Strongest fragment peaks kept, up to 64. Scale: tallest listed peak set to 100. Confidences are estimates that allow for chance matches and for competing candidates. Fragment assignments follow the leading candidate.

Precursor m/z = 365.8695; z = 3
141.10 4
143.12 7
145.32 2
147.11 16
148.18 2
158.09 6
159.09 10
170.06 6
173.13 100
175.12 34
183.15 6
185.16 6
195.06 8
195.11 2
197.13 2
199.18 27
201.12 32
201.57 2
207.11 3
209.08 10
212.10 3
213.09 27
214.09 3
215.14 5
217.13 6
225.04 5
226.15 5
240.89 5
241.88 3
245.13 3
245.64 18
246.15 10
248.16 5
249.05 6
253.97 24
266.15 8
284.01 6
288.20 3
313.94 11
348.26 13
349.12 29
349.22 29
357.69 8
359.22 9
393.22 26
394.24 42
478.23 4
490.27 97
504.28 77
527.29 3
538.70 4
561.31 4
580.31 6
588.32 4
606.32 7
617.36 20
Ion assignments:
y1+ +R	175.12
y2+ +A	246.15
y3+ +F	393.22
y4+ +P	490.27
y4++	245.64
b2+ +KP	226.15
b4+ +PA	394.24
b6+ +PD	606.32
y1-NH3+	158.09
b6-H2O+	588.32
internal PPA	266.15
internal PPAPD	478.23
ID: KPPAPDPFAR
ID confidence: 99%
Competing matches: n/a
Modifications: none; Elemental formula: C51H78N14O13; Error: -0.6 ppm; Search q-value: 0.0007; Protein: Rho-associated protein kinase 2 (ROCK2, O75116); Species: Homo sapiens

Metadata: Source species: Homo sapiens. Observational proteomic study comparing podocyte proteins in laser-microdissected glomeruli from kidney biopsies of adults with minimal change disease and primary focal segmental glomerulosclerosis against membranous nephropathy (proteinuric control) and time-zero kidney transplant biopsies (nonproteinuric control). Each case was processed and analysed separately by label-free LC-MS/MS. The sample: material: kidney glomeruli (laser-microdissected, FFPE biopsy); clinical group: control (time zero kidney transplant). Cleaved with trypsin. These spectra were measured on Q Exactive.